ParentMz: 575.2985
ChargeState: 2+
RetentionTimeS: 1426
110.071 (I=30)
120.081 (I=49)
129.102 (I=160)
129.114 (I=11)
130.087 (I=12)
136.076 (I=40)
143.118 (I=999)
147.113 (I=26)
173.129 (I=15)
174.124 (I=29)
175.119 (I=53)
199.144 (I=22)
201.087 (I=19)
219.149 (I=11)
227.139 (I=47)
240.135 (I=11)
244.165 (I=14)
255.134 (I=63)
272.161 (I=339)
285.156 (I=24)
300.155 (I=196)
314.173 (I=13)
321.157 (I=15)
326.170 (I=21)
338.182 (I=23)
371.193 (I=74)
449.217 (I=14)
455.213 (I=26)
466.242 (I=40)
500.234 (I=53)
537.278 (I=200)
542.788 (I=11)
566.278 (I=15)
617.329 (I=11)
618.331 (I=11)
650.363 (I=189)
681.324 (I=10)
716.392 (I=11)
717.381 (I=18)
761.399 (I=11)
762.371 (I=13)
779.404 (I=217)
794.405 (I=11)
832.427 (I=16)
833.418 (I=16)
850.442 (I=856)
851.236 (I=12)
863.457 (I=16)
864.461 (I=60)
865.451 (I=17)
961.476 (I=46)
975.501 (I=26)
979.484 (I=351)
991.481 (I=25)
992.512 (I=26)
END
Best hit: [Carbamidomethyl]-LEAEIAQYR
Probability correct: 80%
Lower-ranked matches: nothing close
Neutral mass: 1148.582 Da
Ion assignments: 143.12 -> a1 | 850.44 -> y7 | 979.48 -> y8 | 272.16 -> a2 | 779.40 -> y6 | 537.28 -> y4 | 300.16 -> b2 | 650.36 -> y5 | 371.19 -> b3 | 175.12 -> y1 | 500.23 -> b4 | 961.48 -> y8-18 | 136.08 -> immonium Y | 466.24 -> y3 | 338.18 -> y2 | 201.09 -> internal-EA | 833.42 -> y7-17 | 832.43 -> y7-18 | 321.16 -> y2-17 | 449.22 -> y3-17 | 762.37 -> y6-17 | 314.17 -> internal-AEI | 761.40 -> y6-18 | 794.41 -> b7-18 | 129.11 -> immonium R

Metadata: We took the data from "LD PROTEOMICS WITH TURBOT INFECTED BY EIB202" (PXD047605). The sample originates from Scophthalmus maximus. Liver homogenised in sucrose buffer, lipid droplets purified by ultracentrifugation and washing, proteins extracted; 4D label-free LC-MS/MS on Q Exactive HF. Sample details: material: liver lipid droplets; time: 48 hours post-injection; treatment: PBS injection (control). Proteins were cut into peptides with trypsin. How were the spectra acquired? On Q Exactive HF, using HCD.